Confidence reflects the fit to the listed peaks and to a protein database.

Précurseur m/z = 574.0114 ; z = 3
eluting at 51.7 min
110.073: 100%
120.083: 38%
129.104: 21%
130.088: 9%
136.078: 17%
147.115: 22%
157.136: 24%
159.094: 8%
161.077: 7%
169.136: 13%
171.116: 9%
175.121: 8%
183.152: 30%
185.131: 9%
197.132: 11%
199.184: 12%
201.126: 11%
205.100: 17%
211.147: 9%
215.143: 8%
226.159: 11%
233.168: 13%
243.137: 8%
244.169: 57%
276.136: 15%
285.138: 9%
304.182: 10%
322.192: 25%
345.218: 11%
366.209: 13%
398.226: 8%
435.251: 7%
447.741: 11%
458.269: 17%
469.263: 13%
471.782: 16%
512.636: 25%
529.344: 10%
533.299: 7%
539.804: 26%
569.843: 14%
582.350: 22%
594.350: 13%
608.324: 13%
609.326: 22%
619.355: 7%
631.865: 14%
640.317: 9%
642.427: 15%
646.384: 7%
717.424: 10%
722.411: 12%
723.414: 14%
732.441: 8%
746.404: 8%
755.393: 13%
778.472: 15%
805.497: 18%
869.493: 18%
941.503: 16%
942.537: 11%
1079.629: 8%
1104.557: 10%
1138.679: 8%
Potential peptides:
* ALHFLPVHYIAITPK (prob. 99%)
PTMs: none | Precursor mass error: +14.6 ppm | Explained intensity: 66% | Bond coverage: 12 of 14 | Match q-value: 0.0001 | Precursor neutral mass: 1719.012 Da
Peak annotations:
- 110.073: imm(H)
- 120.083: imm(F)
- 129.104: y1-H2O+
- 130.088: y1-NH3+
- 136.078: imm(Y)
- 147.115: y1+
- 157.136: a2+
- 169.136: PV-CO internal
- 183.152: LP-CO internal
- 185.131: b2+
- 197.132: PV internal
- 211.147: LP internal
- 215.143: IT internal
- 226.159: y2-H2O+
- 244.169: y2+
- 285.138: HF internal
- 304.182: b3-H2O+
- 322.192: b3+
- 345.218: y3+
- 398.226: LHF internal
- 458.269: b8++
- 469.263: b4+
- 471.782: y8++
- 512.636: y13+++
- 529.344: y5+
- 539.804: b9++
- 569.843: y10++
- 582.350: b5+
- 631.865: b11++
- 642.427: y6+
- 778.472: b7+
- 805.497: y7+
- 1138.679: y10+

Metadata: Experimental condition: material: bacterial cells; medium: meat simulation medium; time: exponential growth phase. Protease used: trypsin. Fragmentation by HCD; spectra measured on Q Exactive HF-X.